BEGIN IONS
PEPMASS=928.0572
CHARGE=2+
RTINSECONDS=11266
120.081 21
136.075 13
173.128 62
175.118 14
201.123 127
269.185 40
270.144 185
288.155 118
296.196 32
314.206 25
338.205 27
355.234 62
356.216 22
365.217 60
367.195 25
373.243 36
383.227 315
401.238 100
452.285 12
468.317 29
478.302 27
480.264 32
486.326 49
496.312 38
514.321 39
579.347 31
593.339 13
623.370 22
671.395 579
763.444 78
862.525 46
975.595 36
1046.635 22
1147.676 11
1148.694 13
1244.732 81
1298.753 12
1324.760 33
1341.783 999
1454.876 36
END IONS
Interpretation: SLSLLPPTALVGLITFGR
Match probability: 99%
Modified residues: none | Molecular formula: C87H147N21O23 | Bond coverage: 11 of 17 | From protein: Protein transport protein Sec23A (SEC23A, Q15436) | Taxon: Homo sapiens | Residues whose order the peaks leave open: S1-L2, L10-V11, G12-L13, I14-G17
Fragment matches:
  120.081 F immonium
  173.128 a2
  175.118 y1
  201.123 b2
  270.144 b3-H2O
  288.155 b3
  296.196 LSL-H2O internal
  314.206 LSL internal
  367.195 PPTA internal
  373.243 a4
  383.227 b4-H2O
  401.238 b4
  486.326 a5
  496.312 b5-H2O
  514.321 b5
  579.347 PPTALV internal
  593.339 y5
  671.395 y13++
  763.444 y7
  975.595 y9
  1046.635 y10
  1147.676 y11
  1244.732 y12
  1324.760 y13-NH3
  1341.783 y13
  1454.876 y14

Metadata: This sample is of Homo sapiens origin. Sample conditions: run type: fraction series; strain: HEK293; material: cells; dose: 1 mg peptide; fraction: 06. Fragmentation used: HCD.